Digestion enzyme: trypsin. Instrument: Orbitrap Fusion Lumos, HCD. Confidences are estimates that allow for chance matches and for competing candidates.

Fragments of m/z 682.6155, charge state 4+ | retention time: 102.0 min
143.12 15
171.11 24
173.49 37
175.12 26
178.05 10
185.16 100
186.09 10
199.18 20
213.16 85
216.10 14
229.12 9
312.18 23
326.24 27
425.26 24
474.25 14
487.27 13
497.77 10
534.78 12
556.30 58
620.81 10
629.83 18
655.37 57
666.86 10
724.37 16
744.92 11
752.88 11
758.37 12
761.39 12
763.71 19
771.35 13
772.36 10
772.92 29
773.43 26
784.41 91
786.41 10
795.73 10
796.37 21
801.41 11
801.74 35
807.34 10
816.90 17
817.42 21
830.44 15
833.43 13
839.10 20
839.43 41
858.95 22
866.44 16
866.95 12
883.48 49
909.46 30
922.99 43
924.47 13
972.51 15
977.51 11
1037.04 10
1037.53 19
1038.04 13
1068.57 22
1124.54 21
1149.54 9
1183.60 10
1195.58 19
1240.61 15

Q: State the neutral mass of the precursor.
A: The neutral mass is 2726.433 Da, from (m/z − 1.00728) × 4.

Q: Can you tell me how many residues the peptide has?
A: The peptide is 25 residues long.

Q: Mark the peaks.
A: 175.12 [y(1)] | 312.18 [y(2)] | 425.26 [y(3)] | 556.30 [y(4)] | 655.37 [y(5)] | 784.41 [y(6)] | 883.48 [y(7)] | 1068.57 [y(9)] | 534.78 [y(9)(2+)] | 1183.60 [y(10)] | 1240.61 [y(11)] | 620.81 [y(11)(2+)] | 763.71 [y(21)(3+)] | 801.41 [y(22)(3+)] | 839.10 [y(23)(3+)] | 213.16 [b(2)] | 326.24 [b(3)] | 772.92 [b(15)(2+)] | 830.44 [b(16)(2+)] | 858.95 [b(17)(2+)] | 922.99 [b(18)(2+)] | 972.51 [b(19)(2+)] | 1037.04 [b(20)(2+)] | 497.77 [y(8)-NH3(2+)] | 185.16 [a(2)] | 186.09 [internal-QG] | 216.10 [internal-SQ] | 229.12 [internal-VE] | 839.43 [y(23)(3+) isotope]

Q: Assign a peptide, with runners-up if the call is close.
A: LVLLAERPHGVSSQGN[+0.9840]GQVEVMLHR [0.98]

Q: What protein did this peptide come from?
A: Epididymis-specific alpha-mannosidase (Man2b2, O54782), residues 781 to 805.

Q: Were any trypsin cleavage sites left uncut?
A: No missed cleavages.